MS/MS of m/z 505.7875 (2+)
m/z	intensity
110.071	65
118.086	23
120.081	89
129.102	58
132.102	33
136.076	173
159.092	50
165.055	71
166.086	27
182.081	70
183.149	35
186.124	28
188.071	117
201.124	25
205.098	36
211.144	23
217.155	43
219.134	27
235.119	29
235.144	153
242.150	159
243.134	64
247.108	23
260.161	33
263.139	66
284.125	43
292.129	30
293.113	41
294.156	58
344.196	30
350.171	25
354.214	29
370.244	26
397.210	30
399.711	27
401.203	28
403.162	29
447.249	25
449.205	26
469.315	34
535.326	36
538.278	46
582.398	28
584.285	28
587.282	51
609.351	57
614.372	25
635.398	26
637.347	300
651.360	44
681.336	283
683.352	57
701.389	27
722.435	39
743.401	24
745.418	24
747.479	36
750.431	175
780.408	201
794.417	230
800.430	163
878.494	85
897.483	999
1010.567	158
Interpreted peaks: {"y(1) +V": 118.086, "y(2) +V": 217.155, "y(3) +H": 354.214, "y(5) +LF": 614.372, "y(6) +E": 743.401, "y(7) +G": 800.430, "y(8) +P": 897.483, "b(2) +LP": 211.144, "b(4) +GE": 397.210, "b(7) +LFH": 794.417, "b(8)(2+) +V": 447.249, "a(2)": 183.149, "prec": 1010.567, "int PGE": 284.125, "int PGELFH": 681.336, "imm(H)": 110.071, "imm(F)": 120.081}
Best hit: LPGELFHVV
Match confidence: confident, 99%
Mods: none; Chemical formula: C49H75N11O12; Monoisotopic mass: 1009.5597 Da; Precursor error: +0.8 ppm; Cleavages seen: 7 of 8; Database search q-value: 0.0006; Protein: S-adenosylmethionine sensor upstream of mTORC1 (SAMTOR, Q1RMZ1); Neutral mass: 1009.560 Da; Order not fixed by the main ion series: L5-F6

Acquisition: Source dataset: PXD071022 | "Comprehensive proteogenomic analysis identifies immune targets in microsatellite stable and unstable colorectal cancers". The sample under study is from Homo sapiens. The sample: material: primary tumor tissue (colon); clinical group: colorectal adenocarcinoma; extract: HLA class I peptides (W6/32 immunoprecipitation). Digestion: none; peptides measured without protease treatment. Acquired on Orbitrap Ascend.